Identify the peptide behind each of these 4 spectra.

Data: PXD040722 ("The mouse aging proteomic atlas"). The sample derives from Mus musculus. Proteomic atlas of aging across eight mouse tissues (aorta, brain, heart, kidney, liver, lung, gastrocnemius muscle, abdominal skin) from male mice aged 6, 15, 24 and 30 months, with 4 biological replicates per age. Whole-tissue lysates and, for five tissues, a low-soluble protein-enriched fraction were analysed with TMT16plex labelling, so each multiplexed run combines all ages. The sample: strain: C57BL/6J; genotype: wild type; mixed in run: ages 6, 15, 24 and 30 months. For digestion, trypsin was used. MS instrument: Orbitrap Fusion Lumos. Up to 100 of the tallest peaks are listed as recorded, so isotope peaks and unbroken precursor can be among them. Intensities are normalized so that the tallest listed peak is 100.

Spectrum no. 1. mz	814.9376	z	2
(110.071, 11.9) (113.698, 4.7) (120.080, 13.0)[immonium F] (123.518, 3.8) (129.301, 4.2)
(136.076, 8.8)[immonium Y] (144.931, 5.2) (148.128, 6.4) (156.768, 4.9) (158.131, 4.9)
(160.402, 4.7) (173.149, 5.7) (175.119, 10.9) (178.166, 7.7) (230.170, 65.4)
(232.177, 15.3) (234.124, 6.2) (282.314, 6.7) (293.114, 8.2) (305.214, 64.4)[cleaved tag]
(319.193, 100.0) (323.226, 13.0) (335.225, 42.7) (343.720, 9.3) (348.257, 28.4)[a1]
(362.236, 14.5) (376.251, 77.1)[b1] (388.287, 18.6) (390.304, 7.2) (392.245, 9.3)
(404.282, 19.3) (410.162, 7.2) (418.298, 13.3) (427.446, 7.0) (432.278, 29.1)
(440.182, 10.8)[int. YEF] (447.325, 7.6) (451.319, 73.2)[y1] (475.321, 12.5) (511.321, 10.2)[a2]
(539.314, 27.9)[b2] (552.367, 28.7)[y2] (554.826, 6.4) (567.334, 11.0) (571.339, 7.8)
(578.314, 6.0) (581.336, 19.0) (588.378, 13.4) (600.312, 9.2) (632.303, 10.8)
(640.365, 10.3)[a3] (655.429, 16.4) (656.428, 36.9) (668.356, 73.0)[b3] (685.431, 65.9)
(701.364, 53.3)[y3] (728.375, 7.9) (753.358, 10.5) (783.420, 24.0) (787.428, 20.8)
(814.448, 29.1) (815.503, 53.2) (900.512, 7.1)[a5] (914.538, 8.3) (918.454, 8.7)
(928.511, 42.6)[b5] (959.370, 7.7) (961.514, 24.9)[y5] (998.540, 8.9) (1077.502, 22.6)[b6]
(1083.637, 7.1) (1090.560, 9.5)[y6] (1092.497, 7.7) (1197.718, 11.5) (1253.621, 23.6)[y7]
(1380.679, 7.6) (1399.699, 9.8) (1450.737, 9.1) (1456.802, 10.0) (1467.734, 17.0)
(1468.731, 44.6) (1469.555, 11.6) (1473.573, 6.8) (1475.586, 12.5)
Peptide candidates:
1. [+304.2071]-AYEFLC[+45.9877]TK[+304.2071] | good

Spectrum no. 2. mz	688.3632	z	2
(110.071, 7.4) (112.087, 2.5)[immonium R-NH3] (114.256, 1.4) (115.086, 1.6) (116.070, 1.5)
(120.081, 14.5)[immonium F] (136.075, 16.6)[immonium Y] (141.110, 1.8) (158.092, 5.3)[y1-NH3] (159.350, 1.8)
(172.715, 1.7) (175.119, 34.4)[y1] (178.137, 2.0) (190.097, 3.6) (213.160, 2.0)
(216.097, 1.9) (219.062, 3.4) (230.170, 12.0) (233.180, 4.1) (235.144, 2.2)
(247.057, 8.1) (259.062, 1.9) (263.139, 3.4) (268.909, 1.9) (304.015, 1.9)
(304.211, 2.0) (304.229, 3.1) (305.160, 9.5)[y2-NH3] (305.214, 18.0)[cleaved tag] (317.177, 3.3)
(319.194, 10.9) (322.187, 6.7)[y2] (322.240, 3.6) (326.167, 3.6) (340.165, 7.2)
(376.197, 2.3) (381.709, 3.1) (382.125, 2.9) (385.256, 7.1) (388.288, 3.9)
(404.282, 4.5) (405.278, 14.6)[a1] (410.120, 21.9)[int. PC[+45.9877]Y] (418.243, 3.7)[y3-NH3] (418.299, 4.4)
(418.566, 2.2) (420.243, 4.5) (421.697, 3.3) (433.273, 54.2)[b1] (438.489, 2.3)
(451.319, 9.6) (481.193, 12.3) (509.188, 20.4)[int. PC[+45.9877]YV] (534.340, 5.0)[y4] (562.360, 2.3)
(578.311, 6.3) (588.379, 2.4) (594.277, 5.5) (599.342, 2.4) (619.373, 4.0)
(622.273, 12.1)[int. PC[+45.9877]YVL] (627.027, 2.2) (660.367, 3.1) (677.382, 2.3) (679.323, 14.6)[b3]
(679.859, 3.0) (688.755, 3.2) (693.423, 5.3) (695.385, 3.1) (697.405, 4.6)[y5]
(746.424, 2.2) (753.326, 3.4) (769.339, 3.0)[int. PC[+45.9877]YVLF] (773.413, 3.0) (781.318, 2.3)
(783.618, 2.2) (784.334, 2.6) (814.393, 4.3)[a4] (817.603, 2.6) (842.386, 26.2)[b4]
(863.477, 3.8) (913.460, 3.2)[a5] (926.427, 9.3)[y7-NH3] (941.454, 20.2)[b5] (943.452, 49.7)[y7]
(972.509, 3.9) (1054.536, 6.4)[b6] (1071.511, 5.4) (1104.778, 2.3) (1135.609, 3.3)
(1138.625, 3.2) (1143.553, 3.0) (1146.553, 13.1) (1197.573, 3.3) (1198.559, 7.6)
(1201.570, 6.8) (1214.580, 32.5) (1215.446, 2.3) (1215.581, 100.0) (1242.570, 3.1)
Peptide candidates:
1. [+304.2071]-QPC[+45.9877]YVLFR | good

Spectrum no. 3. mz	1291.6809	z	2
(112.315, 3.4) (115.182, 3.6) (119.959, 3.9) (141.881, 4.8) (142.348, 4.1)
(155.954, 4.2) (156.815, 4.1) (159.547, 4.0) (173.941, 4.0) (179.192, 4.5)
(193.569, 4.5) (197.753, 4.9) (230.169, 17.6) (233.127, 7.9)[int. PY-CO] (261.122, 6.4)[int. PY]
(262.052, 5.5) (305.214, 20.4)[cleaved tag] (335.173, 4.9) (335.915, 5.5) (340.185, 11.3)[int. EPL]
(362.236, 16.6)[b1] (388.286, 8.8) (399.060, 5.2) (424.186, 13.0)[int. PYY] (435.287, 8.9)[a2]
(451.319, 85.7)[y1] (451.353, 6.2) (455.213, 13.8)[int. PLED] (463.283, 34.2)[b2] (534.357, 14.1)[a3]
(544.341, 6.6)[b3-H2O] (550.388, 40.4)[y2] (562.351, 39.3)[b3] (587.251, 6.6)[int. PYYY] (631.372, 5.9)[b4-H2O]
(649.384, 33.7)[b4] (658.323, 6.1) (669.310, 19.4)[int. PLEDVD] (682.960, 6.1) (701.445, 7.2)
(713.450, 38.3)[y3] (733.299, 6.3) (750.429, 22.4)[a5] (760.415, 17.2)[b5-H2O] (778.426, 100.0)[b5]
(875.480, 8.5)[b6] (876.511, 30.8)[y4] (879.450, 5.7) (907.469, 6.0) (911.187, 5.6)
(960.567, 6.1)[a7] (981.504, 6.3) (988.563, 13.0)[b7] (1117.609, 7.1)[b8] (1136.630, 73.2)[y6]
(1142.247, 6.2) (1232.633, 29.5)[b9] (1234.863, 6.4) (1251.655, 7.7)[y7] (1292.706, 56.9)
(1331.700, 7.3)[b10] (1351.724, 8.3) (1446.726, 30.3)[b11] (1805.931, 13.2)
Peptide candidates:
1. (tmtpro)-GTVSEPLEDVDPYYYVK(tmtpro) | firm

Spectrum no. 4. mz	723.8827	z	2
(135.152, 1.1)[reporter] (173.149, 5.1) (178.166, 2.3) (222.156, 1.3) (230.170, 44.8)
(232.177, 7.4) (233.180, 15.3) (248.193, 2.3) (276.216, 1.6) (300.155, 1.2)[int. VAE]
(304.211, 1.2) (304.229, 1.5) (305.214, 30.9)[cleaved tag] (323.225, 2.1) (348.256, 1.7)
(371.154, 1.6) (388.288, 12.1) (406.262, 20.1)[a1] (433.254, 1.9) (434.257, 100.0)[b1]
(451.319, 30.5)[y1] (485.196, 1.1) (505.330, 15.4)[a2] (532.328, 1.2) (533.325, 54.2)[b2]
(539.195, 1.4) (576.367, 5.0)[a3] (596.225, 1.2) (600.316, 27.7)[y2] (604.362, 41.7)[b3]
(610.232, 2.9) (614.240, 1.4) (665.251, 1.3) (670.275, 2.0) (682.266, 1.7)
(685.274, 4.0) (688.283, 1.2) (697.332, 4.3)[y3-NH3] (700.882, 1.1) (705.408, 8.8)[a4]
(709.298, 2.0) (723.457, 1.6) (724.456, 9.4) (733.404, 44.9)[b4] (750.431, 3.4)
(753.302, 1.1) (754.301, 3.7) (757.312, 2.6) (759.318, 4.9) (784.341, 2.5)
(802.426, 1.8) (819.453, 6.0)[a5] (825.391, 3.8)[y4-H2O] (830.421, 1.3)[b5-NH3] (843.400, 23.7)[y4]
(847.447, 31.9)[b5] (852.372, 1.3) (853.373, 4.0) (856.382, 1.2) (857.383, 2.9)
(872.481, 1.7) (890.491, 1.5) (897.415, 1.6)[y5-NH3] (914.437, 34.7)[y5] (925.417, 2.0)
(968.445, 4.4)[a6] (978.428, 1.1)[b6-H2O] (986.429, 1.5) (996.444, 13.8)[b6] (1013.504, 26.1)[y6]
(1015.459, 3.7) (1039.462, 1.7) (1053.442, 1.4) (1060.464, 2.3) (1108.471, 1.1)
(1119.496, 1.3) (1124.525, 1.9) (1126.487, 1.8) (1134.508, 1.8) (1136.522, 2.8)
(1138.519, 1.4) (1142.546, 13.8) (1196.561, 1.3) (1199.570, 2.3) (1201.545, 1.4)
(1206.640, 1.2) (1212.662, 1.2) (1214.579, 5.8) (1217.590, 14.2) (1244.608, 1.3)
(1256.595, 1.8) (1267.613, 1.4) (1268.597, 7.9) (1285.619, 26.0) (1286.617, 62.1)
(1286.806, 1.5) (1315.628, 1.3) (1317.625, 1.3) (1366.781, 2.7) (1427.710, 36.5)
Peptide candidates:
1. [+304.2071]-EVAENC[+45.9877]K[+304.2071] | good